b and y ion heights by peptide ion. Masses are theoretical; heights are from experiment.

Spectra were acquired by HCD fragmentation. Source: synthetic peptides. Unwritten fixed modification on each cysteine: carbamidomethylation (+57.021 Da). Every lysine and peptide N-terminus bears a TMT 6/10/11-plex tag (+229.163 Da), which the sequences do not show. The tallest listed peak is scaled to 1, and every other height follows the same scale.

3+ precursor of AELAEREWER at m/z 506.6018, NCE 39
[
{175.119, 0.800} "y1"
{301.207, 0.300} "b1"
{304.162, 0.100} "y2"
{388.196, 0.120} "y5^2+"
{430.250, 1.000} "b2"
{450.261, 0.130} "b6^2+"
{452.717, 0.010} "y6^2+"
{488.236, 0.030} "y7^2+"
{490.241, 0.260} "y3"
{514.782, 0.090} "b7^2+"
{543.334, 0.500} "b3"
{544.778, 0.120} "y8^2+"
{607.822, 0.050} "b8^2+"
{609.299, 0.040} "y9^2+"
{614.371, 0.260} "b4"
{619.283, 0.230} "y4"
{672.343, 0.080} "b9^2+"
{743.414, 0.110} "b5"
]

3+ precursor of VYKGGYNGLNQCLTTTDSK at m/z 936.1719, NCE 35
[
{329.239, 0.240} "b1"
{376.276, 0.410} "y1"
{425.284, 0.070} "b3^2+"
{463.308, 1.000} "y2"
{482.305, 0.090} "b5^2+"
{492.302, 0.060} "b2"
{563.837, 0.080} "b6^2+"
{578.335, 0.310} "y3"
{620.858, 0.350} "b7^2+"
{649.369, 0.590} "b8^2+"
{679.382, 0.330} "y4"
{705.911, 0.310} "b9^2+"
{762.932, 0.510} "b10^2+"
{780.430, 0.480} "y5"
{826.962, 0.270} "b11^2+"
{849.560, 0.100} "b3"
{881.478, 0.550} "y6"
{906.977, 0.100} "b12^2+"
{994.562, 0.320} "y7"
{1014.043, 0.050} "b14^2+"
{1126.666, 0.090} "b6"
{1154.592, 0.190} "y8"
{1239.639, 0.060} "y18^2+"
{1240.709, 0.140} "b7"
{1282.651, 0.070} "y9"
{1297.730, 0.140} "b8"
{1396.694, 0.110} "y10"
{1410.815, 0.110} "b9"
{1524.858, 0.080} "b10"
]

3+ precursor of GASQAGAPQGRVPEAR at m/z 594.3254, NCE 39
[
{175.119, 0.240} "y1"
{246.156, 1.000} "y2"
{287.192, 0.030} "b1"
{358.229, 0.050} "b2"
{392.725, 0.010} "y7^2+"
{445.261, 0.040} "b3"
{472.251, 0.080} "y4"
{505.281, 0.050} "y9^2+"
{540.799, 0.010} "y10^2+"
{569.310, 0.020} "y11^2+"
{571.320, 0.040} "y5"
{573.319, 0.090} "b4"
{604.828, 0.020} "y12^2+"
{605.828, 0.080} "b11^2+"
{644.357, 0.020} "b5"
{655.362, 0.020} "b12^2+"
{701.378, 0.100} "b6"
{712.374, 0.020} "y14^2+"
{747.892, 0.010} "y15^2+"
{768.410, 0.320} "b14^2+"
{772.415, 0.100} "b7"
{803.929, 0.050} "b15^2+"
]

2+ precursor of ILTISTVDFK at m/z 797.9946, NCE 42
[
{343.254, 1.000} "b1"
{376.276, 0.380} "y1"
{456.338, 0.550} "b2"
{523.344, 0.860} "y2"
{557.386, 0.530} "b3"
{638.371, 0.200} "y3"
{670.470, 0.130} "b4"
{737.440, 0.080} "y4"
{757.502, 0.110} "b5"
{838.487, 0.070} "y5"
{858.550, 0.040} "b6"
{925.519, 0.140} "y6"
{957.618, 0.020} "b7"
{1038.603, 0.050} "y7"
{1072.645, 0.080} "b8"
{1139.651, 0.050} "y8"
{1252.735, 0.050} "y9"
]

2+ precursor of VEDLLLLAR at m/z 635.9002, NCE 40
[
{175.119, 1.000} "y1"
{246.156, 0.140} "y2"
{329.239, 0.230} "b1"
{359.240, 0.100} "y3"
{458.281, 0.180} "b2"
{472.324, 0.080} "y4"
{573.308, 0.890} "b3"
{585.408, 0.100} "y5"
{686.392, 0.820} "b4"
{698.492, 0.680} "y6"
{799.476, 0.960} "b5"
{813.519, 0.160} "y7"
{912.560, 0.460} "b6"
{942.562, 0.200} "y8"
{1025.644, 0.060} "b7"
]

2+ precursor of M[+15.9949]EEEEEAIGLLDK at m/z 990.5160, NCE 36
[
{376.276, 1.000} "y1"
{377.206, 0.070} "b1"
{491.303, 0.230} "y2"
{506.248, 0.030} "b2"
{604.387, 0.220} "y3"
{635.291, 0.050} "b3"
{717.471, 0.090} "y4"
{764.333, 0.040} "b4"
{774.492, 0.470} "y5"
{887.576, 0.150} "y6"
{893.376, 0.040} "b5"
{1022.419, 0.090} "b6"
{1087.656, 0.100} "y8"
{1093.456, 0.100} "b7"
{1206.540, 0.050} "b8"
{1216.699, 0.080} "y9"
{1263.561, 0.040} "b9"
{1345.741, 0.070} "y10"
{1376.645, 0.020} "b10"
{1474.784, 0.050} "y11"
{1603.826, 0.050} "y12"
]

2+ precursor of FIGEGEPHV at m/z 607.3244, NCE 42
[
{255.145, 1.000} "y2"
{352.198, 0.480} "y3"
{377.239, 0.940} "b1"
{490.323, 0.440} "b2"
{538.262, 0.010} "y5"
{547.344, 0.360} "b3"
{548.785, 0.020} "b8^2+"
{676.387, 0.410} "b4"
{733.408, 0.650} "b5"
{862.451, 0.630} "b6"
{959.504, 0.040} "b7"
]

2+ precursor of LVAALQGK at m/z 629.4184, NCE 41
[
{343.254, 1.000} "b1"
{376.276, 0.220} "y1"
{433.297, 0.500} "y2"
{442.323, 0.620} "b2"
{513.360, 0.660} "b3"
{561.356, 0.400} "y3"
{584.397, 0.660} "b4"
{674.440, 0.290} "y4"
{697.481, 0.270} "b5"
{745.477, 0.280} "y5"
{816.514, 0.350} "y6"
{825.540, 0.120} "b6"
{882.561, 0.030} "b7"
{915.582, 0.250} "y7"
]

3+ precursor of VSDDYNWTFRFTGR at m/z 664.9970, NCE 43
[
{175.119, 0.460} "y1"
{232.140, 0.150} "y2"
{318.682, 0.020} "y5^2+"
{329.239, 0.320} "b1"
{333.188, 0.170} "y3"
{392.217, 0.060} "y6^2+"
{416.271, 0.100} "b2"
{442.741, 0.040} "y7^2+"
{480.257, 0.300} "y4"
{531.298, 0.360} "b3"
{535.780, 0.050} "y8^2+"
{592.802, 0.040} "y9^2+"
{646.325, 1.000} "b4"
{674.333, 0.290} "y10^2+"
{731.847, 0.100} "y11^2+"
{757.367, 0.010} "b10^2+"
{783.426, 0.010} "y6"
{809.388, 0.160} "b5"
{832.876, 0.040} "y13^2+"
{884.474, 0.020} "y7"
{923.431, 0.200} "b6"
]

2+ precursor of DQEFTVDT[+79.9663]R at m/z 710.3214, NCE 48
[
{175.119, 0.580} "y1"
{345.197, 0.870} "b1"
{473.256, 0.620} "b2"
{602.298, 1.000} "b3"
{749.367, 0.320} "b4"
{850.414, 0.120} "b5"
]

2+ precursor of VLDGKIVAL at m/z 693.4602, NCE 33
[
{329.239, 0.380} "b1"
{415.292, 0.020} "y4"
{442.323, 0.300} "b2"
{486.318, 0.090} "b5^2+"
{542.860, 0.260} "b6^2+"
{557.350, 1.000} "b3"
{592.394, 0.690} "b7^2+"
{627.913, 0.530} "b8^2+"
{772.549, 0.020} "y5"
{829.571, 0.710} "y6"
{944.598, 0.230} "y7"
{1057.682, 0.200} "y8"
]

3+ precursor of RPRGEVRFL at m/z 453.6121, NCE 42
[
{132.102, 0.371} "y1"
{193.639, 0.229} "b1^2+"
{279.170, 0.314} "y2"
{320.216, 0.200} "b3^2+"
{348.727, 0.114} "b4^2+"
{386.271, 0.171} "b1"
{413.248, 0.657} "b5^2+"
{435.271, 0.143} "y3"
{462.782, 1.000} "b6^2+"
{483.324, 0.143} "b2"
{487.283, 0.343} "y8^2+"
{534.340, 0.714} "y4"
{663.382, 0.229} "y5"
{720.404, 0.543} "y6"
{973.558, 0.057} "y8"
]